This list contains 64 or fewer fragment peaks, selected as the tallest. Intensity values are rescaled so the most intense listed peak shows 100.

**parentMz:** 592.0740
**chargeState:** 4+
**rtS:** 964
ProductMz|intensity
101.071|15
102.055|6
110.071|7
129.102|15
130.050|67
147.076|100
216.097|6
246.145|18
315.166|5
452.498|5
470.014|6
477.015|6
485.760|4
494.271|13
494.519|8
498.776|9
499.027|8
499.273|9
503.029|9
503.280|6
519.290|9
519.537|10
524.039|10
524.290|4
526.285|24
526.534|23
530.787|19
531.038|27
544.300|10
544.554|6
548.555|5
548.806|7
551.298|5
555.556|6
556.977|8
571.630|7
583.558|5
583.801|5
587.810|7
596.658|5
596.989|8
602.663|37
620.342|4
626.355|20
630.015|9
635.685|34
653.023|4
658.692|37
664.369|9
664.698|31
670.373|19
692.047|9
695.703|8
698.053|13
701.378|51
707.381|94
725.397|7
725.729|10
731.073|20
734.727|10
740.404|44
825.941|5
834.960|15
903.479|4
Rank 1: ERIRKRELKTNEDHVSQVQ
Chance of being right: 80%
Assignments:
147.076: y1
246.145: y2
834.960: b13^2+
556.977: b13^3+
602.663: b14^3+
635.685: b15^3+
664.698: b16^3+
707.381: b17^3+
740.404: b18^3+
130.050: y1-NH3
102.055: a1
587.810: prec-NH3^4+
216.097: internal TN
315.166: internal VSQ
101.071: immonium Q
110.071: immonium H

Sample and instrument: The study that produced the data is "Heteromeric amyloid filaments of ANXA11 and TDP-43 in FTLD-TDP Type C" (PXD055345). The analysed material came from Homo sapiens. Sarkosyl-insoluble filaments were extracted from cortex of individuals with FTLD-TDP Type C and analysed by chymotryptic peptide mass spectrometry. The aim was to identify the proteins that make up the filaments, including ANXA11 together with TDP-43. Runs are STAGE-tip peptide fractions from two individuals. Sample conditions: material: prefrontal cortex, sarkosyl-insoluble filament extract; clinical group: FTLD-TDP type C; extract: sarkosyl-insoluble, chymotrypsin digest; fraction: 2. Proteolysis: chymotrypsin. Peptides were fragmented with HCD and the spectra were recorded on Q Exactive Plus.